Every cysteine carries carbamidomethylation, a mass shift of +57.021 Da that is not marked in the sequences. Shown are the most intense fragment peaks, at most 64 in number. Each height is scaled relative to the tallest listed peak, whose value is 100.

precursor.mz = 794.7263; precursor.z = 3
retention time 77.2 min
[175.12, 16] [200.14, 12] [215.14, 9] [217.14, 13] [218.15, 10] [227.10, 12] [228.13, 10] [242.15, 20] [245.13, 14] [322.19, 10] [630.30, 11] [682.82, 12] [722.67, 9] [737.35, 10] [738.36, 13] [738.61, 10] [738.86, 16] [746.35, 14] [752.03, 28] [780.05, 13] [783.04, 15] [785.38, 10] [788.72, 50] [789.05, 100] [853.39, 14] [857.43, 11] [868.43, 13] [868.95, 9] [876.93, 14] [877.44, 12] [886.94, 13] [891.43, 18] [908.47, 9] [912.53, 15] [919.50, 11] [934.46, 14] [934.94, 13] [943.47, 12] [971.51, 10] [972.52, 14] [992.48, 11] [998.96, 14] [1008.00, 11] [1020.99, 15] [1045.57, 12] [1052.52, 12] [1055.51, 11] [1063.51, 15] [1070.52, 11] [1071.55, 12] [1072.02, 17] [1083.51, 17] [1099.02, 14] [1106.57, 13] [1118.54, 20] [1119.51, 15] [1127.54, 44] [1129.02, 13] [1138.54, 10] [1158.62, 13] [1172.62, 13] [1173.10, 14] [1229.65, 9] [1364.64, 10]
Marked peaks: 218.15 y2 +AK, 1083.51 y10, 876.93 y16^2, 934.46 y17^2 +D, 998.96 y18^2 +E, 1055.51 y19^2 +L, 1099.02 y20^2 +S, 1127.54 y21^2 +G, 752.03 y21^3, 630.30 b6, 857.43 b8 +QV, 1118.54 b21^2, 200.14 y2-H2O, 868.43 y16-NH3^2, 788.72 precursor-H2O^3, 789.05 precursor-NH3^3
Sequence: KGSLEDQVVQTNPVLEAFGNAK and a calcium ion in place of two protons (+37.947 Da), position not fixed by the fragments - 0.40
Measured neutral mass: 2381.157 Da

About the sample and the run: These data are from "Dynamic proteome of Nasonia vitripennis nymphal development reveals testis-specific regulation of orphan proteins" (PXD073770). The sample under study is from Nasonia vitripennis. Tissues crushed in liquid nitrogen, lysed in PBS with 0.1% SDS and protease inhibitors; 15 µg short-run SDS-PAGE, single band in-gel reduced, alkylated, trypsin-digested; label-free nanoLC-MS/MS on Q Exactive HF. Proteins were subjected to digestion with trypsin. Note that the instrument was Q Exactive HF.